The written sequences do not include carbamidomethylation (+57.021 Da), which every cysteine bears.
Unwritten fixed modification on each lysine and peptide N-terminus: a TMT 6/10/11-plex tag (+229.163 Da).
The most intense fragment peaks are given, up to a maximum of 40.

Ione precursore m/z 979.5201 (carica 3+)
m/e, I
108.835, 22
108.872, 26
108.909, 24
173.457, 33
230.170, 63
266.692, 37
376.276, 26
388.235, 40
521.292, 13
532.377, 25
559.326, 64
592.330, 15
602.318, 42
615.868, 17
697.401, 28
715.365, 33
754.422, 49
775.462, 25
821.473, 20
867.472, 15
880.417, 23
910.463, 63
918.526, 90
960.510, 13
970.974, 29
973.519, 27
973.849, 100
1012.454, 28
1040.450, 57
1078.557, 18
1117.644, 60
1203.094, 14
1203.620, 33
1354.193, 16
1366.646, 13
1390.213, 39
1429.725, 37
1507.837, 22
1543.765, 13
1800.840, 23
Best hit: GVCKVDLYNPEGQQDQDRK
Certainty: probable
Modified residues: only the fixed ones | Calculated mass: 2935.5430 Da | Intensity explained: 62% | Bonds covered: 8 of 18 | Protein's organism: Homo sapiens
Fragment annotation:
intact tag 230.17
y2++ 266.69
y1 376.28
y4++ 388.24
y2 532.38
b6++ 559.33
y8++ 602.32
b7++ 615.87
b8++ 697.40
y10++ 715.37
b9++ 754.42
y4 775.46
b11++ 867.47
y13++ 910.46
p-H2O+++ 973.52
p-NH3+++ 973.85
b6 1117.64
b17++ 1203.09
y8 1203.62
y10 1429.73
b9 1507.84
y11 1543.77

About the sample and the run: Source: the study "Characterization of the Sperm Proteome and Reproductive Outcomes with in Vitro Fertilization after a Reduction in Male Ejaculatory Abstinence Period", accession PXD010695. Taxon: Homo sapiens. Recorded for this sample: material: sperm from semen; clinical group: normal. For digestion, trypsin was used. How were the spectra acquired? On Orbitrap Fusion, using HCD.